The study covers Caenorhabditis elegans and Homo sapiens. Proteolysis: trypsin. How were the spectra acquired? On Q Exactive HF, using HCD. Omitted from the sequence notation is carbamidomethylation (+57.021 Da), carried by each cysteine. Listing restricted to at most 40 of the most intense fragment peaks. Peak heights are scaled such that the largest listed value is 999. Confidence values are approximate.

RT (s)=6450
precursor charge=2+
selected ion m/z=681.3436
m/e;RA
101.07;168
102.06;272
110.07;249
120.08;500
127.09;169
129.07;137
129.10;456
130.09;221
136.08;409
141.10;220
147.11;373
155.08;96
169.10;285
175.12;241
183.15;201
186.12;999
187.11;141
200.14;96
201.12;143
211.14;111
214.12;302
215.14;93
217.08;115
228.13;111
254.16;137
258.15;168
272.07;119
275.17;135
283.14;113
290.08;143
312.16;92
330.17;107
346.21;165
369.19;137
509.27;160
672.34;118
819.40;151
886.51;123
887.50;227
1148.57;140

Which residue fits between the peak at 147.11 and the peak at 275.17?
Delta = 128.06; match: glutamine (Q) (residue mass 128.06).

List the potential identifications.
NVSEIFYYAQK
P(correct): 99%

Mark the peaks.
  101.07 Imm-Q
  102.06 Imm-E
  120.08 Imm-F
  129.10 y(1)-H2O
  130.09 y(1)-NH3
  136.08 Imm-Y
  147.11 y(1)
  169.10 internal VS-H2O
  186.12 a(2)
  187.11 internal VS
  214.12 b(2)
  217.08 internal SE
  258.15 y(2)-NH3
  275.17 y(2)
  283.14 b(3)-H2O
  312.16 internal SEI-H2O
  330.17 internal SEI
  346.21 y(3)
  509.27 y(4)
  672.34 y(5)
  819.40 y(6)
  1148.57 y(9)

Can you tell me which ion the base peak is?
That peak, m/z 186.12, is a(2): the first 2 residues (NV), charge 1+, minus CO.

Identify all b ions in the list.
b2.